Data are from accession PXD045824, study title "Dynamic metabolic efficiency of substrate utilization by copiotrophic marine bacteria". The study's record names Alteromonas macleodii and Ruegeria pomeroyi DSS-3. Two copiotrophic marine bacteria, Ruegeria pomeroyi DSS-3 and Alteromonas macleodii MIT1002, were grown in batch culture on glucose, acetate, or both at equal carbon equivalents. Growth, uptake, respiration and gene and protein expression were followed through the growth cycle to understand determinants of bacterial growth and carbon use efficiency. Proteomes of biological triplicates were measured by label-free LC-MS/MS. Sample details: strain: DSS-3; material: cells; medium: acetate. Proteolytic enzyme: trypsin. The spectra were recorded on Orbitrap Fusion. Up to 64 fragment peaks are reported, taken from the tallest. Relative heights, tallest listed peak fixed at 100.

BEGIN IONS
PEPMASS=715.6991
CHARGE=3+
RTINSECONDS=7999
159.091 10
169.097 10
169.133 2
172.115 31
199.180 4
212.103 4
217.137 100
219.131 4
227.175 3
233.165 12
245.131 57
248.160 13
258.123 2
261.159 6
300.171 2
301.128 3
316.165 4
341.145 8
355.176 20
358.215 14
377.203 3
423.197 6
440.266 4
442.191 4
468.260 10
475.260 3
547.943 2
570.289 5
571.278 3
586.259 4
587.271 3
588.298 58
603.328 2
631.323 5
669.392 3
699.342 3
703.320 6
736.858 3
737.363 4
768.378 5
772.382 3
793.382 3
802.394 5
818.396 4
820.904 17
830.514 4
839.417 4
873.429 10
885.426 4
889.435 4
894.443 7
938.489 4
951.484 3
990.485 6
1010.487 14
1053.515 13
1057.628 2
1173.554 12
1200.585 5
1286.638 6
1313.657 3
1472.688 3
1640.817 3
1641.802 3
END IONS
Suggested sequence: MIIFPAWLYHAVDPNETK
Probability: 99%
Molecular formula: C102H149N23O26S
Error: -0.5 ppm
Intensity explained: 80%
Bonds covered: 14 of 17
Assignments: 217.137 -> a2, 588.298 -> y5, 245.131 -> b2, 355.176 -> internal PAW, 820.904 -> y14(2+), 358.215 -> b3, 1010.487 -> y9, 248.160 -> y2, 1173.554 -> y10, 233.165 -> internal IF-CO, 468.260 -> internal PAWL, 873.429 -> y8, 169.097 -> internal PA, 159.091 -> W immonium, 341.145 -> internal PNE, 894.443 -> y15(2+), 703.320 -> y6, 1286.638 -> y11, 423.197 -> internal HAVD, 261.159 -> internal IF, 802.394 -> y7, 768.378 -> internal PAWLYH, 570.289 -> y5-H2O, 631.323 -> internal PAWLY, 212.103 -> internal PN, 885.426 -> y15-H2O(2+), 737.363 -> y12(2+)+i, 442.191 -> internal PNET, 199.180 -> internal II-CO, 316.165 -> internal FPA, 301.128 -> internal YH, 227.175 -> internal II, 571.278 -> y5-NH3, 772.382 -> y13(2+), 736.858 -> y12(2+), 1640.817 -> y14, 377.203 -> y3, 587.271 -> y10(2+), 258.123 -> internal AW, 300.171 -> internal WL